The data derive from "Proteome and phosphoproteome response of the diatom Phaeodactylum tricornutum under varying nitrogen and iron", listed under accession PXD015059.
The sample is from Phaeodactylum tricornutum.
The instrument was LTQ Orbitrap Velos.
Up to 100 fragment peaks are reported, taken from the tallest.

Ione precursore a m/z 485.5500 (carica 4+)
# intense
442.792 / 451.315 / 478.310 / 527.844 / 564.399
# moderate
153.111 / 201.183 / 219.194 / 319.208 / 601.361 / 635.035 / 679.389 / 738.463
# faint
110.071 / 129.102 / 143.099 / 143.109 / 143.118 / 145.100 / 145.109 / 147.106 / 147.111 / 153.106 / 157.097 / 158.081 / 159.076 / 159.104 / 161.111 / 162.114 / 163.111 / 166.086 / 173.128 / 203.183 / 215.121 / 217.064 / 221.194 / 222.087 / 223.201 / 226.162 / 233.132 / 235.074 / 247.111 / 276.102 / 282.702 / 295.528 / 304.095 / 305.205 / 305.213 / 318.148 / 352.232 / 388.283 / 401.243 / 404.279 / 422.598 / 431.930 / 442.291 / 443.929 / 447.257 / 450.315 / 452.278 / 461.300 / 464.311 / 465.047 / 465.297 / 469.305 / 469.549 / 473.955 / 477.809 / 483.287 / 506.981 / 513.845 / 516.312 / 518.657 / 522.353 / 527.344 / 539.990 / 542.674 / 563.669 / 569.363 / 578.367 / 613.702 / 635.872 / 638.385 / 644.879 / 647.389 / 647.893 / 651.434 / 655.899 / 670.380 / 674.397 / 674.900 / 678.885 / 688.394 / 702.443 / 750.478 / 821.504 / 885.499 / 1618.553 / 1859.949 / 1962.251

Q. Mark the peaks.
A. 451.32 [y1]; 226.16 [y1++]; 564.40 [y2]; 282.70 [y2++]; 651.43 [y3]; 738.46 [y4]; 885.50 [y5]; 452.28 [b1]; 442.79 [b2++]; 478.31 [b3++]; 527.84 [b4++]; 601.36 [b5++]; 644.88 [b6++]; 688.39 [b7++]; 821.50 [y5-CH4SO]; 469.31 [b3-H2O++]; 635.87 [b6-H2O++]; 679.39 [b7-H2O++]; 469.55 [parent-CH4SO++++]; 217.06 [M[Oxidation]S-H2O internal]; 235.07 [M[Oxidation]S internal]; 247.11 [VM[Oxidation] internal]; 318.15 [AVM[Oxidation] internal]; 305.21 [intact tag]

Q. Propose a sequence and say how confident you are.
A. [iTRAQ8plex]-FK[iTRAQ8plex]AVM[Oxidation]SSLK[iTRAQ8plex]
Posterior probability: 99%